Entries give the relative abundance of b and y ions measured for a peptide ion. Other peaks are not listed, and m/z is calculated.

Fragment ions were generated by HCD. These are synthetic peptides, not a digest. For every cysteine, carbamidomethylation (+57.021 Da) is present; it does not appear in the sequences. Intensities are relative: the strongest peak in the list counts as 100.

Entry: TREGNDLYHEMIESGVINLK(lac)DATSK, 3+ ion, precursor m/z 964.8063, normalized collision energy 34
MZ 608.27 INT 100 [b10 2+], MZ 949.44 INT 64 [b8], MZ 673.79 INT 47 [b11 2+], MZ 543.75 INT 38 [b9 2+], MZ 673.29 INT 26 [b6], MZ 794.86 INT 22 [b13 2+], MZ 721.37 INT 18 [y6], MZ 786.37 INT 17 [b7]
MZ 948.50 INT 16 [y8], MZ 730.34 INT 15 [b12 2+], MZ 834.46 INT 15 [y7], MZ 866.88 INT 14 [b15 2+], MZ 916.42 INT 13 [b16 2+], MZ 1304.71 INT 13 [y12], MZ 521.26 INT 12 [y5], MZ 1086.50 INT 12 [b9]
MZ 1061.58 INT 12 [y9], MZ 1433.75 INT 11 [y13], MZ 147.11 INT 10 [y1], MZ 1160.65 INT 10 [y10], MZ 406.23 INT 8 [y4], MZ 234.14 INT 8 [y2], MZ 1217.67 INT 8 [y11], MZ 838.37 INT 8 [b14 2+]
MZ 1546.83 INT 7 [y14], MZ 1677.87 INT 7 [y15], MZ 1215.54 INT 7 [b10], MZ 335.19 INT 7 [y3], MZ 1029.98 INT 5 [b18 2+], MZ 972.96 INT 3 [b17 2+], MZ 1346.58 INT 3 [b11], MZ 972.49 INT 3 [y17 2+]

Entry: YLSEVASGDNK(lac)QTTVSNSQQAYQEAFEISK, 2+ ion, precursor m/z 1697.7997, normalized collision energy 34
MZ 234.14 INT 100 [y2], MZ 694.38 INT 92 [y6], MZ 623.34 INT 77 [y5], MZ 347.23 INT 76 [y3], MZ 476.27 INT 72 [y4], MZ 823.42 INT 63 [y7], MZ 277.15 INT 52 [b2], MZ 1114.54 INT 50 [y9]
MZ 1185.58 INT 43 [y10], MZ 951.48 INT 37 [y8], MZ 364.19 INT 36 [b3], MZ 1729.80 INT 30 [y15], MZ 1036.46 INT 25 [b10], MZ 493.23 INT 23 [b4], MZ 592.30 INT 20 [b5], MZ 1236.57 INT 17 [b11]
MZ 922.42 INT 15 [b9], MZ 147.11 INT 14 [y1], MZ 663.33 INT 12 [b6], MZ 1313.64 INT 11 [y11], MZ 1528.73 INT 10 [y13]

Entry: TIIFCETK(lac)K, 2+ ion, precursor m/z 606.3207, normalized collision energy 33
MZ 215.14 INT 100 [b2], MZ 448.28 INT 34 [y3], MZ 347.23 INT 33 [y2], MZ 577.32 INT 19 [y4], MZ 1065.53 INT 14 [b8], MZ 328.22 INT 11 [b3], MZ 147.11 INT 9 [y1]

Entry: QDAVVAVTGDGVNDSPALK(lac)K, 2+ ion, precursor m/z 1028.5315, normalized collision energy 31
MZ 1373.69 INT 100 [y13], MZ 628.40 INT 89 [y5], MZ 1272.64 INT 81 [y12], MZ 944.50 INT 61 [y8], MZ 715.43 INT 55 [y6], MZ 1100.59 INT 52 [y10], MZ 347.23 INT 51 [y2], MZ 1543.80 INT 38 [y15]
MZ 147.11 INT 34 [y1], MZ 1642.86 INT 33 [y16], MZ 1472.76 INT 28 [y14], MZ 1215.62 INT 19 [y11], MZ 460.31 INT 16 [y3], MZ 315.13 INT 15 [b3], MZ 830.46 INT 9 [y7], MZ 531.35 INT 7 [y4]
MZ 687.35 INT 7 [y13 2+], MZ 1043.57 INT 6 [y9], MZ 821.94 INT 5 [y16 2+], MZ 636.83 INT 3 [y12 2+], MZ 1112.56 INT 2 [b12], MZ 772.40 INT 2 [y15 2+], MZ 956.47 INT 1 [b10], MZ 871.47 INT 1 [y17 2+]
MZ 244.09 INT 1 [b2], MZ 608.31 INT 1 [y11 2+]

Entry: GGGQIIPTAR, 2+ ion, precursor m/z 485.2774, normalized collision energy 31
MZ 444.26 INT 100 [y4], MZ 557.34 INT 63 [y5], MZ 670.42 INT 46 [y6], MZ 300.13 INT 26 [b4], MZ 413.21 INT 12 [b5], MZ 172.07 INT 10 [b3], MZ 175.12 INT 9 [y1], MZ 115.05 INT 6 [b2]
MZ 526.30 INT 5 [b6], MZ 798.48 INT 2 [y7], MZ 347.20 INT 2 [y3], MZ 855.50 INT 2 [y8], MZ 246.16 INT 1 [y2], MZ 279.17 INT 1 [y5 2+], MZ 623.35 INT 1 [b7]